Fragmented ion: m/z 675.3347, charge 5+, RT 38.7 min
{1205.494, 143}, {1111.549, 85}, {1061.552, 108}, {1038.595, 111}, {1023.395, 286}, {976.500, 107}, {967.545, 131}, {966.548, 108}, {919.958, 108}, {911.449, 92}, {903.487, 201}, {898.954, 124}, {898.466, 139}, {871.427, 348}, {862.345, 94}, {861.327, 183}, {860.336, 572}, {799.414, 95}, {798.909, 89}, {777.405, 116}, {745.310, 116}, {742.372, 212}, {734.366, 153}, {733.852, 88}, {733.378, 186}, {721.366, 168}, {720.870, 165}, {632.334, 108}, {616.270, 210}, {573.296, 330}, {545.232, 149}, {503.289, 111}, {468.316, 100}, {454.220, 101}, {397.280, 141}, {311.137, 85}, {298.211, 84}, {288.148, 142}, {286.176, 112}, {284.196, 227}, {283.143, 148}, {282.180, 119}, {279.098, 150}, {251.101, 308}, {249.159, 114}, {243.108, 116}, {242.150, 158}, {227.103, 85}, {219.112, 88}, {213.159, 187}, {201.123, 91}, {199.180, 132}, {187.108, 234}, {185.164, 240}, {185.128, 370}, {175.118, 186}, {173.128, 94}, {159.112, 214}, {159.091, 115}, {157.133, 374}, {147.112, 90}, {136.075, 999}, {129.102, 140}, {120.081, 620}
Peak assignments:
- Imm-Y, 136.075
- b7+, 860.336
- y5+, 573.296
- b8+, 1023.395
- y12++, 742.372
- b5+, 616.270
- y1+, 175.118
- b4+, 545.232
- b10-H2O+, 1205.494
- b2+, 288.148
- b6+, 745.310
- int SVV, 286.176
- y15++, 919.958
- y16++, 976.500
- y13++ iso1, 799.414
- y15-NH3++, 911.449
- y13++, 798.909
- y12-NH3++, 733.852
- y9+, 1111.549
Interpretation: RMPC[+57.0215]AEDYLSVVLNQLC[+57.0215]VLHEK[+43.0058]TPVSDR
Assignment confidence: 0.30
Alternative assignments: nothing close

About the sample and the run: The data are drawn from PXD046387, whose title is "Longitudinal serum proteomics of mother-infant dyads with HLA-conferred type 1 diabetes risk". Sample from Homo sapiens. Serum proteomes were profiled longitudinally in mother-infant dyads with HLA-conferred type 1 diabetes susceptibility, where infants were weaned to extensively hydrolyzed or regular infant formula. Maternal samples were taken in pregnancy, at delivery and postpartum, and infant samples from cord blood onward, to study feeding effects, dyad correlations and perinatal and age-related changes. Sample conditions: material: cord blood serum; clinical group: HLA-conferred type 1 diabetes risk; time: birth. Cleaved with trypsin. Precursors were fragmented using HCD; instrument: Q Exactive HF.